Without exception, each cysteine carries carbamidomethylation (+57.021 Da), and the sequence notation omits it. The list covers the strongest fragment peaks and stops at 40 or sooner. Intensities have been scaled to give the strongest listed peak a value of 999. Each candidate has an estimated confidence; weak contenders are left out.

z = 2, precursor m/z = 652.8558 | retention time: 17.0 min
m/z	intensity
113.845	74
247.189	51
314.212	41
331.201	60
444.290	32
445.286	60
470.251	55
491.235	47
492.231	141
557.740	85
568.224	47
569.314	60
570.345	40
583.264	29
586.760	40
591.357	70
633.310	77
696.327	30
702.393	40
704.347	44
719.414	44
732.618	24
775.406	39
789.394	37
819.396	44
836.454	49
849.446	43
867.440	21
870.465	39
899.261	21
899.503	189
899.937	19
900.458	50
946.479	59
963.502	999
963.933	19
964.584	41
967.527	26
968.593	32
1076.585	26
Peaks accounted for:
331.201 → y3 +PSK
444.290 → y4 +I
591.357 → y5 +F
719.414 → y6 +Q
963.502 → y8 +PM(ox)
1076.585 → y9 +I
702.393 → y6-NH3
899.503 → y8-CH4SO
946.479 → y8-NH3
314.212 → a3
633.310 → internal PM(ox)QFI
Best hit: DLIPM(ox)QFIPSK
How sure: 98%
Lower-ranked matches: none
Elemental formula: C60H97N13O17S; Calculated mass: 1303.6846 Da; Precursor mass error: +9.5 ppm; Explained intensity: 56%; Backbone bonds with an ion: 6 of 10; Observed mass: 1303.697 Da; Order not fixed by the main ion series: D1-L2, P4-M5, P9-K11

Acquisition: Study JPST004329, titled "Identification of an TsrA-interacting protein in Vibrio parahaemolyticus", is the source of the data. Experimental condition: organism: Vibrio parahaemolyticus; strain: RIMD2210633. Digestion protease: trypsin.